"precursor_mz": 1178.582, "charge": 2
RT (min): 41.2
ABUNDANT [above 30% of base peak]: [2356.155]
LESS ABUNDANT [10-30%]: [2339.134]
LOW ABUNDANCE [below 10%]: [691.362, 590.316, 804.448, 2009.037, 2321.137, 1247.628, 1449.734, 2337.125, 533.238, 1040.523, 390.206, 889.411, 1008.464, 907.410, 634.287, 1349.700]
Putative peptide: FEAANTSSVTTNESLLTSLDQK
How sure: 99%
Molecular formula: C99H162N26O40 | Explained intensity: 89% | Organism: Flavobacterium johnsoniae | Observed mass: 2355.149 Da | Stretches of unproven order: F1-E2, A4-N5, S7-V9, N12-L15, S18-L19, D20-K22
Ions assigned: 390.21 is y3+, 590.32 is y5+, 691.36 is y6+, 804.45 is y7+, 1247.63 is y11+, 1449.73 is y13+, 2009.04 is y19+, 1040.52 is y20++, 533.24 is b5+, 634.29 is b6+, 907.41 is b9+, 1008.46 is b10+, 889.41 is b9-H2O+, 2356.16 is precursor+

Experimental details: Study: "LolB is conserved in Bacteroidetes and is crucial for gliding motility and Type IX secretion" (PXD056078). The sample was obtained from Flavobacterium johnsoniae. The proteins had been digested by trypsin. The mass spectrometer was timsTOF Pro.